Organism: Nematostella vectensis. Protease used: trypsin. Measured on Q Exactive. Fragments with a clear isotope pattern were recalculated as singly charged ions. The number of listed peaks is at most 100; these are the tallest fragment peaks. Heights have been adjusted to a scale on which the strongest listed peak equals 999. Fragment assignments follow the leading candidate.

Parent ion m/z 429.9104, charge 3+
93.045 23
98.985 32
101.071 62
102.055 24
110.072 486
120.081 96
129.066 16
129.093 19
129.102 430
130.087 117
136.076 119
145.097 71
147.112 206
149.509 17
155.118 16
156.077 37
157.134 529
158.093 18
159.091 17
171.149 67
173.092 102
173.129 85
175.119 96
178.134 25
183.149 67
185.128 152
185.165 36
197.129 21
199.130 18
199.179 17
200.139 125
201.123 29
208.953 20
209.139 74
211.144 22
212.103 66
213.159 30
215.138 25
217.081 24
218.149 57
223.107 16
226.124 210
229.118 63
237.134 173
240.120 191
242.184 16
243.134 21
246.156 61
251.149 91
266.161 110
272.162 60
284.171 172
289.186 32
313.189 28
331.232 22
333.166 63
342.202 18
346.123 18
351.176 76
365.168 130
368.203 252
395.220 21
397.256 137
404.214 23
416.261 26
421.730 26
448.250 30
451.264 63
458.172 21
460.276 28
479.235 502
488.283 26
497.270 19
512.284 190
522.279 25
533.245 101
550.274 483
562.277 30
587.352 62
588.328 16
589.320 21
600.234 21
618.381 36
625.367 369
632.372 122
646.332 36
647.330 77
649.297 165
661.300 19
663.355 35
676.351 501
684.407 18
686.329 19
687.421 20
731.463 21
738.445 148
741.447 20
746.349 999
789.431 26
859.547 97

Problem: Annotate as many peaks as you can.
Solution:
mz,ion
479.235,b4
110.072,imm(H)
550.274,b5
129.102,y1-H2O
625.367,y5
147.112,y1
240.120,b4²⁺
512.284,y4
237.134,b2
284.171,y2
738.445,y6
397.256,y3
130.087,y1-NH3
266.161,y2-H2O
533.245,b5-NH3
351.176,b3
209.139,a2
333.166,b3-H2O
101.071,imm(Q)
646.332,b6-NH3
663.355,b6
460.276,y8-H2O²⁺
313.189,y5²⁺
522.279,a5
199.130,y3²⁺
342.202,int. LLD

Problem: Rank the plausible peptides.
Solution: HVNQALLDLHK, probability 0.99

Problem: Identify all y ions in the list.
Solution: y1, y2, y3, y4, y5 and y6.